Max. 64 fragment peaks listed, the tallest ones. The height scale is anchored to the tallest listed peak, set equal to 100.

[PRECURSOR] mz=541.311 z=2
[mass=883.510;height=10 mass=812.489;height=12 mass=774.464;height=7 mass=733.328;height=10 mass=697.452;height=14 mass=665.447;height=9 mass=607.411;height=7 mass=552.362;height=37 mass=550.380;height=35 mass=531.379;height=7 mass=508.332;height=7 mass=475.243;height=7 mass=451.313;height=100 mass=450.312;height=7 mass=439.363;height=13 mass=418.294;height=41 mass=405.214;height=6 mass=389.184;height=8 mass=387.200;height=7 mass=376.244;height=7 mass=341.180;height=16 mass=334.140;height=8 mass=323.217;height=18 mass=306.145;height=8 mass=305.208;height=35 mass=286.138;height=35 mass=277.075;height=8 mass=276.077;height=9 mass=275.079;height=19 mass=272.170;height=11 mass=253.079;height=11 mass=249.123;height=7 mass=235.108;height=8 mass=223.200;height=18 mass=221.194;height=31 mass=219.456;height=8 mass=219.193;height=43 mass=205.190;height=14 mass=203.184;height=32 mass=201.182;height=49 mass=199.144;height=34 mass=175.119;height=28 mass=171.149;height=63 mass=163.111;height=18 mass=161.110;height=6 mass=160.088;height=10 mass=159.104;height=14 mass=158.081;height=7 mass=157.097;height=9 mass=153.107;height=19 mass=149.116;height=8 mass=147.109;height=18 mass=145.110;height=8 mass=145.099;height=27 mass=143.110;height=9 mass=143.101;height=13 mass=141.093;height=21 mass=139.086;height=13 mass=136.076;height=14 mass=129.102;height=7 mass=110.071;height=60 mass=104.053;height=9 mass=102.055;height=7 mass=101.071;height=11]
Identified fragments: 104.053 = imm(M), 286.138 = b3, 451.313 = y1, 552.362 = y2, 665.447 = y3
Peptide candidates:
1. IGDMITK[iTRAQ8plex] (highly likely)
Formula: C40[13C]7H84N11[15N]O14S
Matched intensity: 16%
Cleavages seen: 4 of 6
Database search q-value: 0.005

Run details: The sample was taken from Penaeus vannamei. Proteolytic enzyme: trypsin. What were the spectra measured on? Q Exactive HF.